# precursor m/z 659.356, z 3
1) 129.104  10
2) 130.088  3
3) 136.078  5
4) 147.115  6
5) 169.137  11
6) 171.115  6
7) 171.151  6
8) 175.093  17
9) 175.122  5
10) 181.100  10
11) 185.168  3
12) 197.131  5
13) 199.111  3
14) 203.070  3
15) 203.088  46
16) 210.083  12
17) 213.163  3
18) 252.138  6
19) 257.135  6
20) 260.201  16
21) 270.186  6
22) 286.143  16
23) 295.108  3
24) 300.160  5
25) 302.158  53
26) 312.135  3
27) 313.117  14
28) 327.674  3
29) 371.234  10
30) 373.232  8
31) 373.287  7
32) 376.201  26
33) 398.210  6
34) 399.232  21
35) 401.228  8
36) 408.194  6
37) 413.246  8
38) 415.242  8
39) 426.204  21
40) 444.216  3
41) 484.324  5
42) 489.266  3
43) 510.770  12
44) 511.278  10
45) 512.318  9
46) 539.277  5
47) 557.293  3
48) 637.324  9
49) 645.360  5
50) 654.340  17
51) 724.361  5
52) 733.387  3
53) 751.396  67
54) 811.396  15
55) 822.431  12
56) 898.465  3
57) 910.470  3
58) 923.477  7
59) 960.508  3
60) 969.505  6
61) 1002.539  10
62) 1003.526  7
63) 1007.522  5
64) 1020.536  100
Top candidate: MAVVLNGGTIPTAPPSHTGR
Certainty: 90%
Backbone bonds with an ion: 10 of 19
Precursor neutral mass: 1975.046 Da
Peak labels:
171.115 AV internal
175.093 a2
175.122 y1
181.100 PT-H2O internal
185.168 VL-CO internal
199.111 PT internal
203.088 b2
213.163 VL internal
270.186 AVV internal
302.158 b3
327.674 y6^2
373.232 a4
376.201 y7^2
401.228 b4
413.246 TIPT internal
510.770 y10^2
539.277 y5-H2O
557.293 y5
654.340 y6
733.387 y7-H2O
751.396 y7
822.431 y8
923.477 y9
1020.536 y10

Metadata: The sample comes from Homo sapiens. Ions fragmented via HCD.